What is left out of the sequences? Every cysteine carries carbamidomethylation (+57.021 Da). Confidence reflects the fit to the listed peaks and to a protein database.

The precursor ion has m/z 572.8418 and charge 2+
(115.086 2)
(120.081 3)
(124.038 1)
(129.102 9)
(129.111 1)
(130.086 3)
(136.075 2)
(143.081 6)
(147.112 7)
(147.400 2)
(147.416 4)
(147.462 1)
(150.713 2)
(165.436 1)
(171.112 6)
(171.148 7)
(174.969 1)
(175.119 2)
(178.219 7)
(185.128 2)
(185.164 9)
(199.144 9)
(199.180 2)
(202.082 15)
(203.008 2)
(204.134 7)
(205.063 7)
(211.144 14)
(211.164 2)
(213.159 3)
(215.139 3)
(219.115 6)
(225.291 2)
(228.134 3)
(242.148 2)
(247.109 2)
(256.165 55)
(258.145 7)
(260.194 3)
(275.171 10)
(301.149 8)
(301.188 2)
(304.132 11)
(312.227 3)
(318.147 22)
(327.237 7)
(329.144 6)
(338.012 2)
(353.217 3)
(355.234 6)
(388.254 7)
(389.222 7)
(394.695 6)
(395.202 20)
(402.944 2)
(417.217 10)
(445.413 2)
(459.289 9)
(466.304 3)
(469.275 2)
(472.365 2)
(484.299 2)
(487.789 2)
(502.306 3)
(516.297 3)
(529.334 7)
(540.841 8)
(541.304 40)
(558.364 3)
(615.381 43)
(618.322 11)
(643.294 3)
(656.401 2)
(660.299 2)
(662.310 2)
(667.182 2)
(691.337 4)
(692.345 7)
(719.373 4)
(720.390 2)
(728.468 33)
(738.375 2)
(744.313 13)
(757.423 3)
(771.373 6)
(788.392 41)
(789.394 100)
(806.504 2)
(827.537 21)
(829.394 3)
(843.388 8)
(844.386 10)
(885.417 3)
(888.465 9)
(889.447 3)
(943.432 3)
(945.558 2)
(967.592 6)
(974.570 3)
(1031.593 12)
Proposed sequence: IGM[+15.9949]VLGVAIQK
Probability: 0.99
Mods: oxidation on M3
Monoisotopic mass: 1143.6686 Da
Cleavages seen: 10 of 10
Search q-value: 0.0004
Precursor neutral mass: 1143.669 Da
Order not shown by the fragments: none
Explained peaks: 147.112 -> y1+, 275.171 -> y2+, 388.254 -> y3+, 459.289 -> y4+, 558.364 -> y5+, 615.381 -> y6+, 728.468 -> y7+, 827.537 -> y8+, 974.570 -> y9+, 487.789 -> y9++, 1031.593 -> y10+, 516.297 -> y10++, 171.112 -> b2+, 318.147 -> b3+, 417.217 -> b4+, 757.423 -> b8+, 129.102 -> y1-H2O+, 130.086 -> y1-NH3+, 258.145 -> y2-NH3+, 967.592 -> y10-CH4SO+, 484.299 -> y10-CH4SO++, 353.217 -> b4-CH4SO+, 466.304 -> b5-CH4SO+, 806.504 -> b9-CH4SO+, 389.222 -> a4+, 540.841 -> parent-CH4SO++, 228.134 -> internal-GVA, 304.132 -> internal-GM[+15.9949]V
Further peaks fit a co-eluting peptide: AALVPPNFGEK [z=2] - 143.081 -> b2+, 256.165 -> b3+, 355.234 -> b4+, 691.337 -> y6+, 788.392 -> y7+

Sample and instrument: Setup: Orbitrap Fusion ETD, HCD. Sample: chemically synthesised peptides.